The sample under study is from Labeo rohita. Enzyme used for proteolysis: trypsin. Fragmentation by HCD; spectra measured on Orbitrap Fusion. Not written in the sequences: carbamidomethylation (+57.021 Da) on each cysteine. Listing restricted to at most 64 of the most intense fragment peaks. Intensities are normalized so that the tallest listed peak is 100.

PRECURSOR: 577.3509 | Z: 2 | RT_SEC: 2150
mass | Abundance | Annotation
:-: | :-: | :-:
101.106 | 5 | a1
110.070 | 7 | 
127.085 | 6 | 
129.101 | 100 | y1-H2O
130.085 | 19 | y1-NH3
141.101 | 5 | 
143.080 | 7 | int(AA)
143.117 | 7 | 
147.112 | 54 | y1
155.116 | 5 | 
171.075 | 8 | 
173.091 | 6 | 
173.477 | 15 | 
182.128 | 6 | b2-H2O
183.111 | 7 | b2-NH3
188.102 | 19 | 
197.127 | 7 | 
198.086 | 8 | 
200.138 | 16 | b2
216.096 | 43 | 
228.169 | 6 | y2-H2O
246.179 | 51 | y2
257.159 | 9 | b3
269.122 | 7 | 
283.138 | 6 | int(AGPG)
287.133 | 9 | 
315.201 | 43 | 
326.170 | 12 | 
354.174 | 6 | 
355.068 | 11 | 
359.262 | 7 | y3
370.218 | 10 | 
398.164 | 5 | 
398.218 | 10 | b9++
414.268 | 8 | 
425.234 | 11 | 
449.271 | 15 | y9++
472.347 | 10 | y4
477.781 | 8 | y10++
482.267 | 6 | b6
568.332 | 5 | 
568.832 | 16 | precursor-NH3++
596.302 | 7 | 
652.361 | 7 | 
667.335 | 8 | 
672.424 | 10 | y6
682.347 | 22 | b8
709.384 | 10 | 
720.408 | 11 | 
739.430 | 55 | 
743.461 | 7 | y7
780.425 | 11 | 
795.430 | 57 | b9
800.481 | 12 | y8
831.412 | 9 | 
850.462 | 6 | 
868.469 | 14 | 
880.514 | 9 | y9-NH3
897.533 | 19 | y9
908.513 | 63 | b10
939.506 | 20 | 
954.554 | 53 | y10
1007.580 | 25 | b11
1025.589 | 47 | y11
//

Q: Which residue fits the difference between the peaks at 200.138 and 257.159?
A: The residue mass of glycine (G) is 57.021, which matches the gap of 57.021.

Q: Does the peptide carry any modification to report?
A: The answer is no.

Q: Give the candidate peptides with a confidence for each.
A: KAGPGAAELIVK
Est. probability: 0.98

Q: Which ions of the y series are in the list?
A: y1, y2, y3, y4, y6, y7, y8, y9, y10 and y11.

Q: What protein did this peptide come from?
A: Histone H1 (H4Q32_000860, A0ABQ8MIJ2), residues 26 to 37 (not unique: other genes encoding it, 2).

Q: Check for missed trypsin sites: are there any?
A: Yes, 1; the enzyme did not cut after K1.